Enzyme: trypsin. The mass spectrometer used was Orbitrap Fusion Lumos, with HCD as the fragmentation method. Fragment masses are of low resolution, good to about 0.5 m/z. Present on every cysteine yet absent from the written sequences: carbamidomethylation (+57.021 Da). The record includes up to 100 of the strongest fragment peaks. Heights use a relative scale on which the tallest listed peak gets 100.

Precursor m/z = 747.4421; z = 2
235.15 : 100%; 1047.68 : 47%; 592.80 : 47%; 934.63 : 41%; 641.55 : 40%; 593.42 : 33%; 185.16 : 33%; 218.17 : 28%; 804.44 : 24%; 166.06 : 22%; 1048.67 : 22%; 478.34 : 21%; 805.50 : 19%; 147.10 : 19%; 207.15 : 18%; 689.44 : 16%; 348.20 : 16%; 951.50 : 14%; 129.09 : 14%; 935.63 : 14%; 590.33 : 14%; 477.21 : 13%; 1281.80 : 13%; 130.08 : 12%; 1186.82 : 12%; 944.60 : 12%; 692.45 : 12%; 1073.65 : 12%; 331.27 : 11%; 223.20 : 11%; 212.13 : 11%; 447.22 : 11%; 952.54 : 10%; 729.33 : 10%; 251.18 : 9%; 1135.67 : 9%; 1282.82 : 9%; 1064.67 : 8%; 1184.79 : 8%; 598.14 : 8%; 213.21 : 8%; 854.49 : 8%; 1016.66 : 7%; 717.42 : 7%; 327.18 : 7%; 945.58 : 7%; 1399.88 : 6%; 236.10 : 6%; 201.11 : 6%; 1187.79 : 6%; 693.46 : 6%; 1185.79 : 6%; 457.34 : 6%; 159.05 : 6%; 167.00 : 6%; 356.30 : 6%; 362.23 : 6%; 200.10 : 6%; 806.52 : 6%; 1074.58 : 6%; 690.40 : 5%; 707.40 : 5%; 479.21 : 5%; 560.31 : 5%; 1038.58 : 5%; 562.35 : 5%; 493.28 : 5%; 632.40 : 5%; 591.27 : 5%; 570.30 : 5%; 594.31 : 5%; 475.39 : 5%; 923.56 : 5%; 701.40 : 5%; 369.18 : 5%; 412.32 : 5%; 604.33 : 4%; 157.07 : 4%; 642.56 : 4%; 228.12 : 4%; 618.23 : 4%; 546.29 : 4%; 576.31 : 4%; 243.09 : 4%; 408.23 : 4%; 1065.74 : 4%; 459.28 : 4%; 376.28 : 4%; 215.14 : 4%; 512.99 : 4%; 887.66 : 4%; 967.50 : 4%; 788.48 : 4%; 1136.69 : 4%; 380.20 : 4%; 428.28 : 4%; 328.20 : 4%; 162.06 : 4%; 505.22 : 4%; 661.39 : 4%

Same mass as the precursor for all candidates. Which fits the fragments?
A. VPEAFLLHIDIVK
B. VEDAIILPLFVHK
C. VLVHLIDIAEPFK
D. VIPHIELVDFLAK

Best fit: D
The number of matched b and y ions is 4 for A, 3 for B, 6 for C and 18 for D.

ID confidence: 99%
Fragment matches: 1047.68 = y9 | 592.80 = y10++ | 934.63 = y8 | 641.55 = y11++ | 593.42 = y5 | 185.16 = a2 | 218.17 = y2 | 1048.67 = y9 M+1 | 478.34 = y4 | 805.50 = y7 | 147.10 = y1 | 689.44 = b6 | 129.09 = y1-H2O | 935.63 = y8 M+1 | 1281.80 = y11 | 692.45 = y6 | 331.27 = y3 | 447.22 = b4 | 1135.67 = a10 | 1282.82 = y11 M+1 | 1184.79 = y10 | 213.21 = b2 | 1016.66 = b9 | 201.11 = y2-NH3 | 693.46 = y6 M+1 | 1185.79 = y10 M+1 | 200.10 = y2-H2O | 806.52 = y7 M+1 | 690.40 = b6 M+1 | 479.21 = y4 M+1 | 560.31 = b5 | 594.31 = y5 M+1 | 576.31 = y5-NH3 | 788.48 = y7-NH3